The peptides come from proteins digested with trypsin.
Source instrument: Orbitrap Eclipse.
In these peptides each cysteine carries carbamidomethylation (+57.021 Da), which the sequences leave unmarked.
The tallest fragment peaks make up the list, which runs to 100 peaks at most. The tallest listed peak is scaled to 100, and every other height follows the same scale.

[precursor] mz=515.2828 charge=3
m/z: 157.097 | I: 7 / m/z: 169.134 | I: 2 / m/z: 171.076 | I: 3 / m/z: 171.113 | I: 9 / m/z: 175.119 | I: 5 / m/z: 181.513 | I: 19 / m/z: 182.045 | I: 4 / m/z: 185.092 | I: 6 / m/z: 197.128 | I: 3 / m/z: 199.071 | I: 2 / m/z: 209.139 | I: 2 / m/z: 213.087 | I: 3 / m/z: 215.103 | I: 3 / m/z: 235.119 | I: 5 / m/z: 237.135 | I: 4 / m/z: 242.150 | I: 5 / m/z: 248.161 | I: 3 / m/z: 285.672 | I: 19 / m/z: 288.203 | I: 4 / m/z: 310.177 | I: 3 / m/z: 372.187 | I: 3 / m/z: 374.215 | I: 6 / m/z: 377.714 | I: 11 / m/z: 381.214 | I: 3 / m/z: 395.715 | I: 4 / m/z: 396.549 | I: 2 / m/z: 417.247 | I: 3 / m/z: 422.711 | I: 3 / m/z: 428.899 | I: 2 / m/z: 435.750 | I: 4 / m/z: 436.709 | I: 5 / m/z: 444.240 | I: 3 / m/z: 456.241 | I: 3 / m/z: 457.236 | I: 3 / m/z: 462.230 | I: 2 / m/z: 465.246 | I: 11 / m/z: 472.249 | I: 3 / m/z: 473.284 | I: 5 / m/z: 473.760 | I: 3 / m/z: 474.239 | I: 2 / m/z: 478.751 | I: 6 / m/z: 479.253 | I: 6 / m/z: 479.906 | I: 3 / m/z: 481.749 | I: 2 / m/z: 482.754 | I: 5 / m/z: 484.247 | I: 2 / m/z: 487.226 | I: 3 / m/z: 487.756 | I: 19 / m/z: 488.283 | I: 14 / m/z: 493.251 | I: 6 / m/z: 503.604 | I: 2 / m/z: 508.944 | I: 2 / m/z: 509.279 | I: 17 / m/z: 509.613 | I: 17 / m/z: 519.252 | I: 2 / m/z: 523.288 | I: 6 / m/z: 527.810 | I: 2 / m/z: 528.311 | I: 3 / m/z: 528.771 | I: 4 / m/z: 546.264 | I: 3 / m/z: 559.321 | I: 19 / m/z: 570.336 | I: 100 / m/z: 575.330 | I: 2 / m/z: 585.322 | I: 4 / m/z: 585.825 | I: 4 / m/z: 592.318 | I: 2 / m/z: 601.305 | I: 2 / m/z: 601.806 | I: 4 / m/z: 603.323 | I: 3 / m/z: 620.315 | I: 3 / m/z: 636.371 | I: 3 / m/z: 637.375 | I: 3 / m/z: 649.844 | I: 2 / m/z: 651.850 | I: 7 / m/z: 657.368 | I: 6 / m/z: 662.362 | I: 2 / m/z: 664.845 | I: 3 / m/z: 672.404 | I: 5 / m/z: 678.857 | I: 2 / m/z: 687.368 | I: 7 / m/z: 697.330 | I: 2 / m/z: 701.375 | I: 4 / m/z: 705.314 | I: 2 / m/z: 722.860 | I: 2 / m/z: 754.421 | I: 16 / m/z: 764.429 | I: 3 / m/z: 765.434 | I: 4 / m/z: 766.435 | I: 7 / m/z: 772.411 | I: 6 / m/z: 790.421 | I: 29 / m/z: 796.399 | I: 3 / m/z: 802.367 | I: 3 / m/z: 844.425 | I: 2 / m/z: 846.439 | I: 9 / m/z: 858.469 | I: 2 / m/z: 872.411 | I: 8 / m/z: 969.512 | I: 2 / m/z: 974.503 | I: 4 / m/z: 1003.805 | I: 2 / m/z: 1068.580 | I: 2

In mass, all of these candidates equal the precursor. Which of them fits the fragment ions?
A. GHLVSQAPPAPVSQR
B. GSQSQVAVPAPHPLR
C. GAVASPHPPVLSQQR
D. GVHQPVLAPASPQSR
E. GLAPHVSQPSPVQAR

Choose E, GLAPHVSQPSPVQAR. Matches among the b and y ions: 7 for A, 3 for B, 2 for C, 2 for D and 23 for E.

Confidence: high, 99%
Fragment ions: 157.10 internal PS-CO | 169.13 internal PV-CO | 171.11 b2+ | 175.12 y1+ | 185.09 internal PS | 197.13 internal PV | 209.14 internal HV-CO | 235.12 internal PH | 237.14 internal HV | 242.15 b3+ | 285.67 y5++ | 374.22 y3+ | 377.71 y7++ | 381.21 internal PSPV | 395.72 b8++ | 444.24 b9++ | 473.28 y4+ | 478.75 b10-H2O++ | 479.25 b10-H2O++ isotope | 487.76 b10++ | 509.28 precursor-H2O+++ | 509.61 precursor-H2O+++ isotope | 570.34 y5+ | 575.33 b6+ | 603.32 y11++ | 649.84 b13++ | 651.85 y12++ | 657.37 y6+ | 662.36 b7+ | 678.86 y13-NH3++ | 687.37 y13++ | 754.42 y7+ | 772.41 b8-H2O+ | 790.42 b8+ | 969.51 y9+ | 974.50 b10+ | 1068.58 y10+
Probably co-isolated: KRAEEEELAAELR (3+, m/z 515.27): 288.20 y2+ | 417.25 y3+ | 488.28 y4+ | 559.32 y5+ | 672.40 y6+ | 872.41 b7+